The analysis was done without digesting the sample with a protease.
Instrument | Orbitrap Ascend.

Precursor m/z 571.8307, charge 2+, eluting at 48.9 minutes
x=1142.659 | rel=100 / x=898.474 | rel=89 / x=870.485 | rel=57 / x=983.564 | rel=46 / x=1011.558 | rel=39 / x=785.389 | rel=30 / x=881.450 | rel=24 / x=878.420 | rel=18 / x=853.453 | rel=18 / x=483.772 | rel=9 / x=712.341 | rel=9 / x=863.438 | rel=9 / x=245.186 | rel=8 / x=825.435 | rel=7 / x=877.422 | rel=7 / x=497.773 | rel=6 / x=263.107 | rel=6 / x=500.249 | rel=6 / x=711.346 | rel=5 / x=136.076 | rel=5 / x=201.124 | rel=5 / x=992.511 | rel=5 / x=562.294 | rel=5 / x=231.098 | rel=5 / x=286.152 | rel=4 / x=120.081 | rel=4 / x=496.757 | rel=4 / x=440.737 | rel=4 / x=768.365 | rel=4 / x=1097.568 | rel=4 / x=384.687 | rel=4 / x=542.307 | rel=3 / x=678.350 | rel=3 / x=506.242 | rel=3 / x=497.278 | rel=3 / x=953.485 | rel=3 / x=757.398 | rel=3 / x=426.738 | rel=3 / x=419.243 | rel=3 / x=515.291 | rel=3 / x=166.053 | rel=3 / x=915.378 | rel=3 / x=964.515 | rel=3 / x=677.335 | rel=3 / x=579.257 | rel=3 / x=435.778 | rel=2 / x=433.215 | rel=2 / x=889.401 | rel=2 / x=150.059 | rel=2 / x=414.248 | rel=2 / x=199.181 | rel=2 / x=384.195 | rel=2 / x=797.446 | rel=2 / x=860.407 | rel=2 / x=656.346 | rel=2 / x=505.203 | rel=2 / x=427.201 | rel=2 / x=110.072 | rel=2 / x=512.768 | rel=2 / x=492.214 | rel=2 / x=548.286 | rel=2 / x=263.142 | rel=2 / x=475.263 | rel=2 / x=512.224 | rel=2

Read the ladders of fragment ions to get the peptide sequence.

A neutral mass of 1141.647 Da follows from the precursor at m/z 571.8307 with charge 2+.

b series (read from the N-terminus; start 1.007, a proton):
b2 286.152: +285.145 = a gap consistent with E + R, or V + W
b3 414.248: +128.096 = K
b4 542.307: +128.059 = Q
b5 656.346: +114.039 = N
b6 785.389: +129.043 = E
b7 898.474: +113.085 = L/I
b8 1011.558: +113.084 = L/I
The whole peptide (MH+ - H2O) lies 113.09 above the last b ion, matching L/I

That gives <285.145>KQNELLL; these steps do not settle the rest. Mass does not tell L from I, so L stands for either.

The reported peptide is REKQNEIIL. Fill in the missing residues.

285.145: RE, 285.144 by calculation
Total: 1141.646 Da calculated, 1141.647 Da from the precursor.

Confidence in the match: high, 99%
Peak assignments: y_2 (245.19), b_2 (286.15), b_3 (414.25), b_4 (542.31), b_5 (656.35), b_6 (785.39), b_7 (898.47), b_8 (1011.56), b_4-NH3^2 (263.14), b_6-NH3 (768.37), b_6-H2O^2 (384.20), b_6-NH3^2 (384.69), b_7-NH3 (881.45), b_7-H2O^2 (440.74), b_8-H2O^2 (497.28), b_8-NH3^2 (497.77), a_6 (757.40), a_7 (870.49), a_8 (983.56), parent (1142.66), internal EKQN (500.25)